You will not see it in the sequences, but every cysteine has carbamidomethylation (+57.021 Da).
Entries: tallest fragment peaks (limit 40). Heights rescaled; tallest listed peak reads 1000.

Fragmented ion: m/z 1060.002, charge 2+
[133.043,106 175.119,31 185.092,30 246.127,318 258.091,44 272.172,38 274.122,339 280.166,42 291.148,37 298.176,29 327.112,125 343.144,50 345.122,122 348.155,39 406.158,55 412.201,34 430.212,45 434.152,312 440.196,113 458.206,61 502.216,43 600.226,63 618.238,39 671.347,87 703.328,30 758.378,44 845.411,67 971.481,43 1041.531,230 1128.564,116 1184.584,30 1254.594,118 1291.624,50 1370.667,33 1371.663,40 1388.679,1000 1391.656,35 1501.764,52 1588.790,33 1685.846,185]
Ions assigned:
ion	m/z
y1 +R	175.119
y2 +P	272.172
y6	671.347
y7 +S	758.378
y8 +S	845.411
y10 +PV	1041.531
y11 +S	1128.564
y12 +Y	1291.624
y13 +P	1388.679
y14 +L	1501.764
y15 +S	1588.790
y16 +P	1685.846
b2 +CI	274.122
b3 +C	434.152
b5 +PS	618.238
y13-H2O	1370.667
y13-NH3	1371.663
y18-NH3^2	971.481
b5-H2O	600.226
a1	133.043
a2	246.127
a3	406.158
int(PS)	185.092
int(CP)	258.091
int(PSL-H2O)	280.166
int(PSL)	298.176
int(CPS-H2O)	327.112
int(CPS)	345.122
int(PYS)	348.155
int(ICPS)	458.206
Peptide call: CICPSLPYSPVSSPQSSPR (firm)
Mods: only the fixed ones
Molecular formula: C90H143N25O30S2
Share of listed intensity explained: 88%
Backbone bonds with an ion: 13 of 18
Protein match: Calcium/calmodulin-dependent protein kinase kinase 2 (CAMKK2, Q96RR4)
Protein's organism: Homo sapiens
Neutral mass: 2117.989 Da
Order not shown by the fragments: C1-I2, P10-V11, P14-S17

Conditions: This one is from Homo sapiens. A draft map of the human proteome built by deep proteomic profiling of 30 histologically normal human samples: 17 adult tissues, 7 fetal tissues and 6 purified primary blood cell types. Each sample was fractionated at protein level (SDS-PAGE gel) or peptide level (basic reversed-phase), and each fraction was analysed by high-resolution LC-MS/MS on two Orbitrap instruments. The sample: clinical group: histologically normal; time: adult; material: frontal cortex; extract: basic reversed-phase peptide fractionation; method: basic reversed-phase fractionation, LTQ Orbitrap Elite; fraction: 14. Peptides were produced with trypsin as the protease. Fragmented using HCD.